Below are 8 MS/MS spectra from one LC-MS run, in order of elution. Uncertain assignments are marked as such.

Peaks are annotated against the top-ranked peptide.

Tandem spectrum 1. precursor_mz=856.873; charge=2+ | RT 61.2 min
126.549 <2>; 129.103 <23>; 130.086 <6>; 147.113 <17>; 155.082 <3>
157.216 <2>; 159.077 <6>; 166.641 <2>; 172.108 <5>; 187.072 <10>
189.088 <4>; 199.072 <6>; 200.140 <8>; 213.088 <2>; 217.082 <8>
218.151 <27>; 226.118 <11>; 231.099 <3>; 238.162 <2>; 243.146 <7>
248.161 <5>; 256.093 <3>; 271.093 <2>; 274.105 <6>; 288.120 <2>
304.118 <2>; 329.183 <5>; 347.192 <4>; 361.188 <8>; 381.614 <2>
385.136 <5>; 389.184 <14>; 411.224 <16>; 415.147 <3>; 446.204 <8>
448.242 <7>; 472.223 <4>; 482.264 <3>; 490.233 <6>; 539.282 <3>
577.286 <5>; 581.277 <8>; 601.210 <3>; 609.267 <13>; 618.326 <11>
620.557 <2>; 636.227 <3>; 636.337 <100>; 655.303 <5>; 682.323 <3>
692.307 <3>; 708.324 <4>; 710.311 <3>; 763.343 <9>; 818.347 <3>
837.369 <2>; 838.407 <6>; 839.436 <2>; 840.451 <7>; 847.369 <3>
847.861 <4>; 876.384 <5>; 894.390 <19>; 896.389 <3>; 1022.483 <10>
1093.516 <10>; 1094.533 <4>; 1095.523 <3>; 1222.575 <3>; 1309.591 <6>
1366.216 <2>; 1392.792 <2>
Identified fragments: y_1 = 147.113, y_2 = 218.151, y_3 = 347.192, y_4 = 448.242, y_5 = 577.286, y_6 = 708.324, y_7 = 837.369, y_8 = 894.390, y_9 = 1022.483, y_10 = 1093.516, y_11 = 1222.575, y_12 = 1309.591, y_12++ = 655.303, y_14++ = 763.343, b_2 = 187.072, b_3 = 274.105, b_8 = 818.347, y_1-H2O = 129.103, y_1-NH3 = 130.086, y_2-H2O = 200.140, y_3-H2O = 329.183, y_8-H2O = 876.384, b_3-H2O = 256.093, b_4-H2O = 385.136, b_6-H2O = 601.210, a_2 = 159.077, precursor-H2O++ = 847.369, precursor-NH3++ = 847.861, SEA internal = 288.120
Sequence: GESESEAKGEMETEAK via the M+1 peak [99%]

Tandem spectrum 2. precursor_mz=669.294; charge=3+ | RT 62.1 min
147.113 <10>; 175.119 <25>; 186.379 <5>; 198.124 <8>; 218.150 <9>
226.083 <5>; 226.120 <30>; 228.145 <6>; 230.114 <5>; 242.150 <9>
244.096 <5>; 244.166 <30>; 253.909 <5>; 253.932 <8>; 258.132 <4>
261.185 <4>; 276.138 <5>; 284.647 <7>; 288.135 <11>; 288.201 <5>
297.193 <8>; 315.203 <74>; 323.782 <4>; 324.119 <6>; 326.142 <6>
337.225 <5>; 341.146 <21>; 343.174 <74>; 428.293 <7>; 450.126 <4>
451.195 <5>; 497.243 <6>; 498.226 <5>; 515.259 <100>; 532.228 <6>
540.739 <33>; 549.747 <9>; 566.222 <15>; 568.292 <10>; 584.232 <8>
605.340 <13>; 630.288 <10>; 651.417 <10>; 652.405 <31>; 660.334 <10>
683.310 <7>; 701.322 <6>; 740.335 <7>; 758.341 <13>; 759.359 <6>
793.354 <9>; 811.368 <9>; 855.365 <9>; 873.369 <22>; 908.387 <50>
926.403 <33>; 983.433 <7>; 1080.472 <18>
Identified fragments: y_1 = 175.119, y_4 = 515.259, y_4++ = 258.132, y_5 = 630.288, y_6 = 701.322, y_7 = 758.341, y_8 = 855.365, y_9 = 983.433, y_10 = 1080.472, y_10++ = 540.739, b_2 = 228.145, b_3 = 343.174, b_5 = 568.292, b_5++ = 284.647, b_6 = 683.310, b_7 = 740.335, b_8 = 811.368, b_9 = 926.403, y_4-H2O = 497.243, y_4-NH3 = 498.226, y_10-NH3++ = 532.228, b_3-NH3 = 326.142, b_8-H2O = 793.354, b_9-H2O = 908.387, PQ-CO internal = 198.124, QD[-18.0106] internal = 226.083, PQ internal = 226.120, DPQ internal = 341.146, PQD[-18.0106]GA internal = 451.195, PQD[-18.0106]GAD internal = 566.222, PQDGAD internal = 584.232
Sequence: RADPQDGADPQD[-18.0106]GADPQDR [55%]; else RADPQDGAD[-18.0106]PQDGADPQDR [25%]; else anything else [20%]
The fragments leave the site open.

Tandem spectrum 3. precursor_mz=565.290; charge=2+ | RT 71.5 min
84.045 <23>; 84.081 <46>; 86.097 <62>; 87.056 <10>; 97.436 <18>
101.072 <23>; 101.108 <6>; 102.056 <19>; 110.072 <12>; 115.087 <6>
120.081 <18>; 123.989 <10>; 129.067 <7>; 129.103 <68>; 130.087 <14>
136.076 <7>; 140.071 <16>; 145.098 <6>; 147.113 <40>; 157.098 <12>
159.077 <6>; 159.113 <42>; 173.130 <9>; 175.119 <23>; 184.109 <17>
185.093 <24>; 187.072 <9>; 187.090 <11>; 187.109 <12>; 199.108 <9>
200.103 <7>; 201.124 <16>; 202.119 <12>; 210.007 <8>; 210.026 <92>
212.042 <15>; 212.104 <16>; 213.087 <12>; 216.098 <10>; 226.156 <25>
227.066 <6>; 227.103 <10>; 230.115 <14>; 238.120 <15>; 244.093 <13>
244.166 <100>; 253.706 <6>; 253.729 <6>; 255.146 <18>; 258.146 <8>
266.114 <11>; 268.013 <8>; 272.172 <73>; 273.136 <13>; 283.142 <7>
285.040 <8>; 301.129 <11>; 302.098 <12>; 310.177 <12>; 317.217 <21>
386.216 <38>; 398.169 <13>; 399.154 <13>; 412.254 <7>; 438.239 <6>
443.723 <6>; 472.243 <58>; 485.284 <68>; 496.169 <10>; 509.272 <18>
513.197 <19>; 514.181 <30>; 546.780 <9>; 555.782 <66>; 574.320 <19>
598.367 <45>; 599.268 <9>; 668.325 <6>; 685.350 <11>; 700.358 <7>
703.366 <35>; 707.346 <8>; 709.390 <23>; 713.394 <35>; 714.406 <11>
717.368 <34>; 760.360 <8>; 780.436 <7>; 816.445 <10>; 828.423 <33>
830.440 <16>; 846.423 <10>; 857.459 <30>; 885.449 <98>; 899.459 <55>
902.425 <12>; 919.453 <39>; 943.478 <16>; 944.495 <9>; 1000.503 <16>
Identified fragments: y_1 = 175.119, y_2 = 272.172, y_3 = 386.216, y_4 = 485.284, y_5 = 598.367, y_6 = 713.394, y_7 = 828.423, y_8 = 899.459, y_9 = 1000.503, b_2 = 230.115, y_2-NH3 = 255.146, b_2-H2O = 212.104, b_2-NH3 = 213.087, b_3-H2O = 283.142, b_4-H2O = 398.169, b_4-NH3 = 399.154, b_5-H2O = 513.197, b_5-NH3 = 514.181, a_1 = 101.072, a_2 = 202.119, precursor-H2O++ = 555.782, ADD internal = 302.098, Imm-Q-NH3 = 84.045, Imm-L/I = 86.097, Imm-N = 87.056
Sequence: QTADDIVNPR via the M+1 peak [99%]

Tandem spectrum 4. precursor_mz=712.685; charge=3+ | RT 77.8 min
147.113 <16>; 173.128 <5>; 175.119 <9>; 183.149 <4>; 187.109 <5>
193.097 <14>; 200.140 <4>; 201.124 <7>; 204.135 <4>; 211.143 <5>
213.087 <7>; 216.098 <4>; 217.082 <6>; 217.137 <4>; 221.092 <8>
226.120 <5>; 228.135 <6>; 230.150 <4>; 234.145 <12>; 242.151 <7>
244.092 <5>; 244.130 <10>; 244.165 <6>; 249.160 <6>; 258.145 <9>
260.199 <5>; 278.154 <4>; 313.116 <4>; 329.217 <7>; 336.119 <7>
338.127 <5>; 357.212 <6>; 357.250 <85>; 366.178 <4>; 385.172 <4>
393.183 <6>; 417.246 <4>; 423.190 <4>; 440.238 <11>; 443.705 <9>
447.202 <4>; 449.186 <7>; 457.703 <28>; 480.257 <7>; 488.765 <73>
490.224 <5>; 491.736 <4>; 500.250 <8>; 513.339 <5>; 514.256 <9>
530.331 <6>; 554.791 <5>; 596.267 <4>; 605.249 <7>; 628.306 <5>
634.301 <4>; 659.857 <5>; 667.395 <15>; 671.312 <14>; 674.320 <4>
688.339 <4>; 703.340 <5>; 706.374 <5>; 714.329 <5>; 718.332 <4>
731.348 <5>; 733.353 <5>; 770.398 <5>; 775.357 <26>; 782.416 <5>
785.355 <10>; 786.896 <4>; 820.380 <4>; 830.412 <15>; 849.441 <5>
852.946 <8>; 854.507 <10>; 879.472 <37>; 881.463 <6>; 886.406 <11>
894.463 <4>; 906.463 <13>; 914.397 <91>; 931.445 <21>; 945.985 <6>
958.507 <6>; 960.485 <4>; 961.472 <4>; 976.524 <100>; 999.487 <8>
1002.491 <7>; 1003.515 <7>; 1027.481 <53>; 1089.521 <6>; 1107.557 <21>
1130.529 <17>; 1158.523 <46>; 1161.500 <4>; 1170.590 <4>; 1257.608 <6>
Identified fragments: y_1 = 147.113, y_4 = 417.246, y_5 = 530.331, y_6 = 667.395, y_7 = 782.416, y_8 = 879.472, y_8++ = 440.238, y_9 = 976.524, y_9++ = 488.765, y_10 = 1107.557, y_18+++ = 688.339, b_6 = 671.312, b_7 = 785.355, b_7++ = 393.183, b_8 = 914.397, b_8++ = 457.703, b_9 = 1027.481, b_10 = 1158.523, y_9-H2O = 958.507, b_8-NH3++ = 449.186, a_8 = 886.406, a_9 = 999.487, a_10 = 1130.529, LN-CO internal = 200.140, PD internal = 213.087, EN-CO internal = 216.098, LN internal = 228.135, EN internal = 244.092, DHL internal = 366.178, PPDH internal = 447.202
Sequence: AANREENEIMPPDHLNGVK via the M+2 peak [99%]

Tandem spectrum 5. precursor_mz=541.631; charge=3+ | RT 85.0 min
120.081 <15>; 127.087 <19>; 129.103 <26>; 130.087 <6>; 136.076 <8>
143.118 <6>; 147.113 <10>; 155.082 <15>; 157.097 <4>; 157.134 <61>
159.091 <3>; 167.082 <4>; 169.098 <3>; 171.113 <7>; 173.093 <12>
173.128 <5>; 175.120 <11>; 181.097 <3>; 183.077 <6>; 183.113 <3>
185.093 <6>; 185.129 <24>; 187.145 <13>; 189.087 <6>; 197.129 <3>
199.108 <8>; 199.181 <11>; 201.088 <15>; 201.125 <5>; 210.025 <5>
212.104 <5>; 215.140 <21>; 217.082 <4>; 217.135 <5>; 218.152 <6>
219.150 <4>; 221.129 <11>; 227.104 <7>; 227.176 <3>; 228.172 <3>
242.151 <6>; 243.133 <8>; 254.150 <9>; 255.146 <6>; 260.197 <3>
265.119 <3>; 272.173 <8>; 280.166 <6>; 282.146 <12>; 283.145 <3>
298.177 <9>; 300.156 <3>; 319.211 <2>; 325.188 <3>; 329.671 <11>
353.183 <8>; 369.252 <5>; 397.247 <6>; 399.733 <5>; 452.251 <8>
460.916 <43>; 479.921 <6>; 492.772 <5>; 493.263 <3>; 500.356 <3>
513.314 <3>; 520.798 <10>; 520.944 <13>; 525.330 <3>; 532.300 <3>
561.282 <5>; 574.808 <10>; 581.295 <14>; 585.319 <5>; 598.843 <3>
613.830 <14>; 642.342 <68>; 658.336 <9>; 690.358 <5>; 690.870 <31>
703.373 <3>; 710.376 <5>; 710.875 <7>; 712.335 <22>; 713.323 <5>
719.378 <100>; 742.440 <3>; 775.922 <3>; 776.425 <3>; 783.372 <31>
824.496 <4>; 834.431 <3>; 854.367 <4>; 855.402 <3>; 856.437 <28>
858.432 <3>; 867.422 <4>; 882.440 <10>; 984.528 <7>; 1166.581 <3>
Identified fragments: y_1 = 175.120, y_2 = 272.173, y_4 = 513.314, y_6++ = 399.733, y_8++ = 520.798, y_9++ = 585.319, y_10++ = 613.830, y_11++ = 642.342, y_12++ = 690.870, y_12+++ = 460.916, y_13++ = 719.378, y_13+++ = 479.921, y_14++ = 775.922, b_2 = 185.129, b_3 = 242.151, y_2-NH3 = 255.146, y_13-H2O++ = 710.376, a_2 = 157.134, GPG internal = 212.104, GEL-H2O internal = 282.146, GEL internal = 300.156, LGPG internal = 325.188, y_13-H2O++ M+1 = 710.875, y_14++ M+1 = 776.425
Sequence: ALGPGGELEREQLPR via the M+1 peak [99%]

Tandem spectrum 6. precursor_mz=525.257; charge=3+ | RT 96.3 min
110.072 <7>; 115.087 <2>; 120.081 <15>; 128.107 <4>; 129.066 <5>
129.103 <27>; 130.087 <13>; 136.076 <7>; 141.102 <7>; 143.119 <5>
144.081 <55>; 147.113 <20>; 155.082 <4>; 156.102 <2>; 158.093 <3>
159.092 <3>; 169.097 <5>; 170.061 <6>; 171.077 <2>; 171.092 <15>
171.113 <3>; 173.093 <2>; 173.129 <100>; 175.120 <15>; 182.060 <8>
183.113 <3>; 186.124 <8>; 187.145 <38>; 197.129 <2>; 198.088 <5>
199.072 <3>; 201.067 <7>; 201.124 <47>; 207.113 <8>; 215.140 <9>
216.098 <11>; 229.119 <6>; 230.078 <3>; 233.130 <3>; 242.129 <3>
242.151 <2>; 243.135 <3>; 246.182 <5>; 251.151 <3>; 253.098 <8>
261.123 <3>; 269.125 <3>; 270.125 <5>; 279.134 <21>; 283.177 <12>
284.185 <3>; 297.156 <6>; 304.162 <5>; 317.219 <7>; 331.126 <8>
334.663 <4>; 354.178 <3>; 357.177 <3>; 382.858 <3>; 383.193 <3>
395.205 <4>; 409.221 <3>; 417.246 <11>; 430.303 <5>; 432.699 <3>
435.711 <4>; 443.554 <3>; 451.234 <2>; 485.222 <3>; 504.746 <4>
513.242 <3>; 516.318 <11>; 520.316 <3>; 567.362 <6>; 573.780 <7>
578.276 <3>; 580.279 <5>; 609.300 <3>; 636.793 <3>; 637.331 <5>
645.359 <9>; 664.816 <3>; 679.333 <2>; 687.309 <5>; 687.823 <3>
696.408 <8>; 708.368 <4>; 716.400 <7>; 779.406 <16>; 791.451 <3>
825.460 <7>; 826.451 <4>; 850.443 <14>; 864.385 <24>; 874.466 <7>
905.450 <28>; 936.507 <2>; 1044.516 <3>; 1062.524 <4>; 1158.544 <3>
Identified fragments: y_1 = 147.113, y_2 = 246.182, y_3 = 317.219, y_4 = 430.303, y_5 = 567.362, y_5++ = 284.185, y_6 = 696.408, y_9 = 1158.544, y_10++ = 636.793, b_2 = 201.124, y_1-H2O = 129.103, y_1-NH3 = 130.087, b_2-H2O = 183.113, a_2 = 173.129, TND internal = 331.126, EHLA internal = 451.234, Imm-H = 110.072, Imm-W = 159.092
Sequence: SLTNDW[+31.9898]EEHLAVK [85%]; else anything else [15%]

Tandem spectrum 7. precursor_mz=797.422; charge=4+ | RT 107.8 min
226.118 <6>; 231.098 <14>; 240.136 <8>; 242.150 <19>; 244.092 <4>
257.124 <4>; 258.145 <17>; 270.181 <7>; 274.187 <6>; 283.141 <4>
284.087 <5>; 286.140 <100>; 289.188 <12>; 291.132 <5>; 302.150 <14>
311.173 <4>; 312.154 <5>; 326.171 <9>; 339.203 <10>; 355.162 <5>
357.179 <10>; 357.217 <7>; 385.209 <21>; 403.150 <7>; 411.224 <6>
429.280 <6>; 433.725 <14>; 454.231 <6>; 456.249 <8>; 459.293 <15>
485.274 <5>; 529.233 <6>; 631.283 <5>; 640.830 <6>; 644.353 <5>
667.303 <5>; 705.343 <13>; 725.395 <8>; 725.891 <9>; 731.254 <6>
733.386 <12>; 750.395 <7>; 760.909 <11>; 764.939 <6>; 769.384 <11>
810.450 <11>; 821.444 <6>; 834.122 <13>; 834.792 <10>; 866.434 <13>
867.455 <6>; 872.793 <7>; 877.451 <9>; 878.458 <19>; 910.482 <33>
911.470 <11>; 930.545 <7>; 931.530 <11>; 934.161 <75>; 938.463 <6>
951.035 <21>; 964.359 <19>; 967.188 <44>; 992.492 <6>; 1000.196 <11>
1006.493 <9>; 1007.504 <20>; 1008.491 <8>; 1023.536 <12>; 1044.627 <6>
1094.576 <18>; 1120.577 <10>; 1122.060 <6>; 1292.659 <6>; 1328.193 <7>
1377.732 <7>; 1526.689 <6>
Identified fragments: y_3 = 289.188, y_5 = 459.293, y_13++ = 725.395, y_14++ = 760.909, y_15++ = 810.450, y_18++ = 951.035, y_24+++ = 834.122, y_26+++ = 910.482, y_27+++ = 934.161, y_28+++ = 967.188, y_29+++ = 1000.196, b_3 = 286.140, b_4 = 385.209, b_5 = 456.249, b_7-H2O = 667.303, a_3 = 258.145, a_4 = 357.217, GLA internal = 242.150, DAG internal = 244.092, VVA internal = 270.181, EQV internal = 357.179, y_13++ M+1 = 725.891
Sequence: ADVVANDAGDRVTPAIVAYSEREQVVGLAAK via the M+2 peak [70%]; else ADVVAN[+0.9840]DAGDRVTPAIVAYSEREQVVGLAAK via the M+1 peak [15%]
Deamidation and a 13C precursor both add about 1 Da.

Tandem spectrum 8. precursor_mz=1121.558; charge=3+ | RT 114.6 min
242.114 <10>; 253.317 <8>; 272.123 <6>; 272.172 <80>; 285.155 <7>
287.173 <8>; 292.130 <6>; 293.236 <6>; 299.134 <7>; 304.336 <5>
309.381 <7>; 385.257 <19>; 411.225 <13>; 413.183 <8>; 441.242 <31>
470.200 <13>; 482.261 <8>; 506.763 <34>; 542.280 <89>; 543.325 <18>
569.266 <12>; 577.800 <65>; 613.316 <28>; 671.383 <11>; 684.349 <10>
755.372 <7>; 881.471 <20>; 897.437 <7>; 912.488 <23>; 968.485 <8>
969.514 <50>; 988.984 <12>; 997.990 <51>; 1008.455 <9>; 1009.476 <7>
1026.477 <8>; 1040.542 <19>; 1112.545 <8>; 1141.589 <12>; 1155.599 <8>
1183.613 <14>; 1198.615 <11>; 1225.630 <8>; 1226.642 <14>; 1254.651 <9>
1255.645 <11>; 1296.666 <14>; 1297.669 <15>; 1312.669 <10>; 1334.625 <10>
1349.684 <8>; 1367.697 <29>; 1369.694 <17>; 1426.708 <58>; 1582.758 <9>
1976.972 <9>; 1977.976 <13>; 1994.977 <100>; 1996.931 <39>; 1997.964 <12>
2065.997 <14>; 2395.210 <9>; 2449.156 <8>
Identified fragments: nothing assigned
Sequence: no confident match

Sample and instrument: Sampled organism(s): Mus musculus. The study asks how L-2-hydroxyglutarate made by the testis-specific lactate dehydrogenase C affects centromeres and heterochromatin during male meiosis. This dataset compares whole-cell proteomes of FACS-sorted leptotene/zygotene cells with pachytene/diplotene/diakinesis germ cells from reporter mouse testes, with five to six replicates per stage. Peptides were generated by digestion with trypsin. Fragmentation: HCD; instrument: Q Exactive Plus.